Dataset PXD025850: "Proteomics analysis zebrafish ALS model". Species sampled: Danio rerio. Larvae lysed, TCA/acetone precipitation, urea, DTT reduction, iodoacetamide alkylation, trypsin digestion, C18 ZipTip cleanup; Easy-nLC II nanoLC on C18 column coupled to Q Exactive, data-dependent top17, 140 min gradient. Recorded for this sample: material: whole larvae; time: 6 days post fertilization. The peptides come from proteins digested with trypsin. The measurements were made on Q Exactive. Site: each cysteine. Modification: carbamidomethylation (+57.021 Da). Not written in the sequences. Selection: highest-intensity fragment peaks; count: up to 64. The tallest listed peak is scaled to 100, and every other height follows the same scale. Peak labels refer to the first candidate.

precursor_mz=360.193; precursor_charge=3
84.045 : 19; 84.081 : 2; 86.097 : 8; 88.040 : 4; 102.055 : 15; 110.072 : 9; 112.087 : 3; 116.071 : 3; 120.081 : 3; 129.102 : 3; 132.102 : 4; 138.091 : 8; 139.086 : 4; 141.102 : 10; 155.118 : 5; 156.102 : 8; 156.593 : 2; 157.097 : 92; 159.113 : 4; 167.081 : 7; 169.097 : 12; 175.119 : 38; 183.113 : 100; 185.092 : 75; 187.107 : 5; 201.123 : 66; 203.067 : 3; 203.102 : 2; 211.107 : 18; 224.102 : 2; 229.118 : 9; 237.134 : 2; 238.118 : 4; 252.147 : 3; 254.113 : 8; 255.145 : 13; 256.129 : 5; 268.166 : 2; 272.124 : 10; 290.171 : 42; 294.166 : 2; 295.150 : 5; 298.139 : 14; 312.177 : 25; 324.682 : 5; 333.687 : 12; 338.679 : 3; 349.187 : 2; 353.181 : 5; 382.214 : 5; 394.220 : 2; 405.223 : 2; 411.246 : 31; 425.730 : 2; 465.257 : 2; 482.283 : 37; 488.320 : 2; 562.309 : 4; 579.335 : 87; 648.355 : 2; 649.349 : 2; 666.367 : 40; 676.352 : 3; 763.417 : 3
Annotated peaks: y1 = 175.119, y2 = 312.177, y2 2+ = 156.593, y3 = 411.246, y4 = 482.283, y5 = 579.335, y5 2+ = 290.171, y6 = 666.367, y6 2+ = 333.687, y7 = 763.417, y7 2+ = 382.214, y7 3+ = 255.145, y8 2+ = 425.730, b2 = 229.118, y2-H2O = 294.166, y2-NH3 = 295.150, y3-NH3 = 394.220, y4-NH3 = 465.257, y5-NH3 = 562.309, y6-H2O = 648.355, y6-H2O 2+ = 324.682, b2-H2O = 211.107, b3-H2O = 298.139, a1 = 102.055, a2 = 201.123, int PA-CO = 141.102, int SP-CO = 157.097, int VS-CO = 159.113, int SP-H2O = 167.081, int PA = 169.097, int SP = 185.092, int VS = 187.107, int VH = 237.134, int SPA-H2O = 238.118, int SPS-H2O = 254.113, int SPA = 256.129, int PAV = 268.166, int SPS = 272.124, int PSPA = 353.181, int PAVH = 405.223, imm E-H2O = 84.045, imm H = 110.072, imm R-NH3 = 112.087
Candidate sequences:
1) EVSPSPAVHR	99%
Formula: C46H75N15O15
Share of listed intensity explained: 81%
Cleavages seen: 8 of 9
Protein's organism: Danio rerio
Measured neutral mass: 1077.557 Da